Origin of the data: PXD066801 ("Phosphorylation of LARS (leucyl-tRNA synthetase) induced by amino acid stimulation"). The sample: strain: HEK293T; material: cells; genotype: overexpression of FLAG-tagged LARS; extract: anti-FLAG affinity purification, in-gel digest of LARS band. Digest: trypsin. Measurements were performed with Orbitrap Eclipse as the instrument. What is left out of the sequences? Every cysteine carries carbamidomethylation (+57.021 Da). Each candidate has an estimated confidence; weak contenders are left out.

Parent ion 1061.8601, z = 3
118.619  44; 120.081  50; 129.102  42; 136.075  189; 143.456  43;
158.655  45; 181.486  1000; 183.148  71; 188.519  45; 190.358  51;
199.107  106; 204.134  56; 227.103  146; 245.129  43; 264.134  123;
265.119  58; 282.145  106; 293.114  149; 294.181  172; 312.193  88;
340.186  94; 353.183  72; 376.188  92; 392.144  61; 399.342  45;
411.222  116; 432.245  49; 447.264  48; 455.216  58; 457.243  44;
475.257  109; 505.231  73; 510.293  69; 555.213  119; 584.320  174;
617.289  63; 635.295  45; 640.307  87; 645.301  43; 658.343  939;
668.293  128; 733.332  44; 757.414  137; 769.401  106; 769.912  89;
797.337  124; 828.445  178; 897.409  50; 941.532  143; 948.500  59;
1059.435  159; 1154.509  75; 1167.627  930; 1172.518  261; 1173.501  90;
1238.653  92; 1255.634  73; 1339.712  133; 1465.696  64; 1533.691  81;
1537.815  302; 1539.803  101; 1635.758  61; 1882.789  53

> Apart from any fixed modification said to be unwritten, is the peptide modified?
No, there is none to report.

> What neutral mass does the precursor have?
Multiplying (m/z − 1.00728) by 3 gives a neutral mass of 3182.558 Da.

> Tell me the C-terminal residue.
Lysine, written K.

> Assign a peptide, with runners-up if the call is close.
#1 YEFDIEFDIPITYPTTAPEIAVPELDGK	secure

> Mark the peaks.
120.081 (F immonium), 129.102 (y1-H2O), 136.075 (Y immonium), 199.107 (int. PT), 204.134 (y2), 227.103 (int. PE), 265.119 (a2), 293.114 (b2), 294.181 (int. PIT-H2O), 312.193 (int. PIT), 340.186 (int. PEI), 376.188 (int. FDI), 392.144 (int. EFD), 411.222 (int. APEI), 432.245 (y4), 455.216 (int. PELD), 475.257 (int. PITY), 505.231 (int. EFDI), 510.293 (int. PEIAV), 555.213 (b4), 584.320 (y11(2+)), 658.343 (y6), 668.293 (b5), 757.414 (y7), 797.337 (b6), 828.445 (y8), 941.532 (y9), 1059.435 (b8), 1154.509 (b9-H2O), 1167.627 (y11), 1172.518 (b9), 1238.653 (y12), 1339.712 (y13), 1465.696 (b12-H2O), 1537.815 (y15)